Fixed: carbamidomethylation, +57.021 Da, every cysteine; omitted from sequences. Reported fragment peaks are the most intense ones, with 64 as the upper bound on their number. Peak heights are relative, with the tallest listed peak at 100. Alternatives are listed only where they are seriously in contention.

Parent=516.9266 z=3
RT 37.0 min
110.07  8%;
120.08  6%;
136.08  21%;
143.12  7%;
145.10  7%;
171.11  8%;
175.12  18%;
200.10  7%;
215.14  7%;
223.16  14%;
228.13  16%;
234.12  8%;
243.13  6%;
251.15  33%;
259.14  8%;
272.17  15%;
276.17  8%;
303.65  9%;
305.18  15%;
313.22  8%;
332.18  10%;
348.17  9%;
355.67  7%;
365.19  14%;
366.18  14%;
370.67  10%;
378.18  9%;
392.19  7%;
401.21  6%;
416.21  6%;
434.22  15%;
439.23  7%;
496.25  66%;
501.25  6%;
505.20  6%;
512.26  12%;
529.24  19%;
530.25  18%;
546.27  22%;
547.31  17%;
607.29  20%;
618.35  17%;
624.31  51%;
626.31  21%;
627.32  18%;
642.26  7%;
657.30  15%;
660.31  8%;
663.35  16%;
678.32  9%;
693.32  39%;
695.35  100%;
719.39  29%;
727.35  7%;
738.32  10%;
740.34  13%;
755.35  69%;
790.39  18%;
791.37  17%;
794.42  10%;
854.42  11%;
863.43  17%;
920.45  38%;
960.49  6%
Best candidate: IHNFNEVAQGYTR
ID confidence: probable, 90%
Modifications: none
Theoretical neutral mass: 1547.7481 Da
Precursor error: +6.4 ppm
Bond coverage: 11 of 12
Precursor neutral mass: 1547.758 Da
Order not fixed by the main ion series: I1-H2
Identified fragments:
ion	m/z
y1	175.12
y2	276.17
y3	439.23
y4	496.25
y5	624.31
y6	695.35
y7	794.42
b2	251.15
b3	365.19
b4	512.26
b5	626.31
b6	755.35
b6^2+	378.18
b7	854.42
y2-NH3	259.14
y5-NH3	607.29
y5-H2O^2+	303.65
y6-NH3	678.32
b3-NH3	348.17
b6-NH3	738.32
a2	223.16
a6	727.35
int(AQ)	200.10
immonium H	110.07
immonium F	120.08
immonium Y	136.08
Likely interfering peptide: LGGLYEEPR [z=2] - b2 171.11, b3 228.13, y2 272.17, y3 401.21, y5 693.32, y7 863.43, y8 920.45

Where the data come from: The sample was taken from Moorella thermoacetica ATCC 39073. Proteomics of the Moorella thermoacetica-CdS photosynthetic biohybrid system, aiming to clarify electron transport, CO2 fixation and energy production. Recorded for this sample: strain: ATCC 39073. Protein cleavage by trypsin. Which instrument and fragmentation? Orbitrap Fusion Lumos and HCD.